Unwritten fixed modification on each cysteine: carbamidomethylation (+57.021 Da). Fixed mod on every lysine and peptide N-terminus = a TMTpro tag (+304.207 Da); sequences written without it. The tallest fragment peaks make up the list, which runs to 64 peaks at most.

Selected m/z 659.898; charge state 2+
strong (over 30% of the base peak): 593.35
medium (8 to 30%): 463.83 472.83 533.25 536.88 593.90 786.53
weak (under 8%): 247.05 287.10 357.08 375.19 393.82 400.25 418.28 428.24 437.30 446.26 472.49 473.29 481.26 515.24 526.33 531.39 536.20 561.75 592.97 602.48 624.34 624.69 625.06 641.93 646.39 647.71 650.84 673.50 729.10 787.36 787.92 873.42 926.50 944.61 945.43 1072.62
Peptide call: LLAAISAQLD, probability 99%
Modified residues: only the fixed ones; Formula: C53[13C]7H104N12[15N]2O18; Protein: Trehalose 6-phosphate phosphatase (KY5_3677c, A0A291QB58); Species: Streptomyces formicae; Stretches of unproven order: L1-A3, L9-D10
Assigned peaks:
786.53  b5
533.25  y5
944.61  b7
673.50  b4
1072.62  b8
375.19  y3
428.24  y4-H2O
646.39  y6
602.48  b3
787.36  b5 iso1
446.26  y4
945.43  b7 iso1

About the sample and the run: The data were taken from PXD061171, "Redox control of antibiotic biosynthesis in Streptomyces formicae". Sample from Streptomyces formicae. Sample conditions: material: whole-cell biomass; medium: SFM agar; time: 5 days growth. Digestion protease: trypsin. The peptide ions were fragmented by CID; the mass spectrometer was Orbitrap Eclipse. Fragments were measured at unit resolution, so match them within 0.5 m/z.